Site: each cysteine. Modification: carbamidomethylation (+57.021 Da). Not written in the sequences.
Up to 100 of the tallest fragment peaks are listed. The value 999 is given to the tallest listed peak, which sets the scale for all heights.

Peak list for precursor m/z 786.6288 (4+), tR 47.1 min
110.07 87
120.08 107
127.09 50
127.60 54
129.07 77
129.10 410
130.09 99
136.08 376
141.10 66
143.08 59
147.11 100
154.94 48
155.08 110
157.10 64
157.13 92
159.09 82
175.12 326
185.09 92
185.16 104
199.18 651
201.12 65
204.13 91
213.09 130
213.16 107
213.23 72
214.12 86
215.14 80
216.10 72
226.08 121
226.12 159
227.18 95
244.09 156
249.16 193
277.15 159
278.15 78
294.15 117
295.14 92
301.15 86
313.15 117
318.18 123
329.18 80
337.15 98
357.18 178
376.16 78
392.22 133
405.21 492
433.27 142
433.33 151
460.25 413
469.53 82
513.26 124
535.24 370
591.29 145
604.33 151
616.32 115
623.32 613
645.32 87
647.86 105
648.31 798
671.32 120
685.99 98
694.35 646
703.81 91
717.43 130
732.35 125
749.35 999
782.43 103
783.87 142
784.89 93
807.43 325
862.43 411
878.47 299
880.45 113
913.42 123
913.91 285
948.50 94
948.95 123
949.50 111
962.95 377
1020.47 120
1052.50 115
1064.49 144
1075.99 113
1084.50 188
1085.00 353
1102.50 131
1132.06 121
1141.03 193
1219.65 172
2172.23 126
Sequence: SKNHAMSIHAFDLNSDGVNELITGWSNGK at M+1 (highly likely)
Elemental formula: C135H208N40O45S | Theoretical neutral mass: 3141.4938 Da | Share of listed intensity explained: 36% | Source protein: BBSome complex member BBS2 (BBS2, Q9BXC9) | Location: 240-268 | Observed mass: 3142.486 Da (M+1 peak) | Residues the ladder does not order: S1-N14, S15-G17, N19-E20
Interpreted peaks: 147.11 (y1+ +K), 204.13 (y2+ +G), 318.18 (y3+ +N), 405.21 (y4+ +S), 591.29 (y5+ +W), 648.31 (y6+ +G), 749.35 (y7+ +T), 862.43 (y8+ +I), 783.87 (b14++), 913.42 (b17++ +SDG), 962.95 (b18++ +V), 1084.50 (b20++ +NE), 1141.03 (b21++ +L), 129.10 (y1-H2O+), 130.09 (y1-NH3+), 301.15 (y3-NH3+), 313.15 (b3-NH3+), 1075.99 (b20-NH3++), 357.18 (internal-NEL), 110.07 (immonium H), 120.08 (immonium F), 159.09 (immonium W), 1085.00 (b20++ isotope)

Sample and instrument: The biological material was derived from Homo sapiens. The protease used was trypsin. The technique used to fragment the peptides was HCD.